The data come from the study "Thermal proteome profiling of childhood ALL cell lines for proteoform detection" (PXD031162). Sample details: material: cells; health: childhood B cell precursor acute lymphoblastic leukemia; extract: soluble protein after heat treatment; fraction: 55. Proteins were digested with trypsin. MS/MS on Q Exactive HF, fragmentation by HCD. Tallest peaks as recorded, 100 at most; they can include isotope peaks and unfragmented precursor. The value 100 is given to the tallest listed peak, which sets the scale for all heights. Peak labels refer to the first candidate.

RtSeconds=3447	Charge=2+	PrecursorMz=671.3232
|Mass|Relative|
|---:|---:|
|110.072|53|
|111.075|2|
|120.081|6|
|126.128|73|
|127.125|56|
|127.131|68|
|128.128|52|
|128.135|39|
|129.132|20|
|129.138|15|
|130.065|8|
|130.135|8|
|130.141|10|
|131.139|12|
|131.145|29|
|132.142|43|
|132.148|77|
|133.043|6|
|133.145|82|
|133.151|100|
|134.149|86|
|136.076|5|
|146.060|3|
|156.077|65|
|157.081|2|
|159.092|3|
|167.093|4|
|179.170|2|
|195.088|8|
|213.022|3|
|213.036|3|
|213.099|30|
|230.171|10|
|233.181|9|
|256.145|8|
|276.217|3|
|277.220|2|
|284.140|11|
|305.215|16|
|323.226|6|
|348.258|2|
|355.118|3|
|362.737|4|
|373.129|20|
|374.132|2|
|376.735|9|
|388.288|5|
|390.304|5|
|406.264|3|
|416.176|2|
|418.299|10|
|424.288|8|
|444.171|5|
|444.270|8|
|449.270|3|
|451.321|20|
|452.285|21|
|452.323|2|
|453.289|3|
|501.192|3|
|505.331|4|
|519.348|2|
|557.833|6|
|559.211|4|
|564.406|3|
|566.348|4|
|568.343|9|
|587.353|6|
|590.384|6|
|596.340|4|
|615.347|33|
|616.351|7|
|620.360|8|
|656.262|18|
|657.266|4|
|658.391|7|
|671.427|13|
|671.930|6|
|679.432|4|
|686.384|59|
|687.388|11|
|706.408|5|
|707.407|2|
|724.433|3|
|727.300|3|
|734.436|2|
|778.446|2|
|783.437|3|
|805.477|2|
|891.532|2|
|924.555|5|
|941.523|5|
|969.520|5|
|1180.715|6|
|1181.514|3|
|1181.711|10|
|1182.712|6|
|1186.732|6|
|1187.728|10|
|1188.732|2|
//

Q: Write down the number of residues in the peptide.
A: It contains 8 residues.

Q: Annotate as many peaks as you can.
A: y1 +H (156.077), y2 +G (213.099), y3 +C[+57.0215] (373.129), y4 +W (559.211), y5 +P (656.262), y6 +A (727.300), b1 +[+304.2071]-F (452.285), b2 +Y (615.347), b3 +A (686.384), b4 +P (783.437), b5 +W (969.520), y2-H2O (195.088), y3-H2O (355.118), a1 (424.288), a2 (587.353), a3 (658.391), a5 (941.523), int(PW-CO) (256.145), int(PW) (284.140), int(PWC[+57.0215]) (444.171), int(PWC[+57.0215]G) (501.192), H immonium (110.072), F immonium (120.081), C(cam) immonium (133.043), Y immonium (136.076), W immonium (159.092), intact tag (305.215), tag reporter (126.128), tag reporter (127.125), tag reporter (127.131), tag reporter (128.128), tag reporter (128.135), tag reporter (129.132), tag reporter (129.138), tag reporter (130.135), tag reporter (130.141), tag reporter (131.139), tag reporter (131.145), tag reporter (132.142), tag reporter (132.148), tag reporter (133.145), tag reporter (133.151), tag reporter (134.149), H immonium M+1 (111.075), y1 M+1 (157.081), y3 M+1 (374.132), b1 M+1 (453.289), b2 M+1 (616.351), y5 M+1 (657.266), b3 M+1 (687.388)

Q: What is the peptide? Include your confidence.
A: [+304.2071]-FYAPWC[+57.0215]GH (99%)

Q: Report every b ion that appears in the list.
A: b1, b2, b3, b4 and b5.

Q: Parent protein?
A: Protein disulfide-isomerase TMX3 (TMX3, Q96JJ7), residues 48 to 55 (shared; other genes: 6).

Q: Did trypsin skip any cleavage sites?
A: No missed cleavages.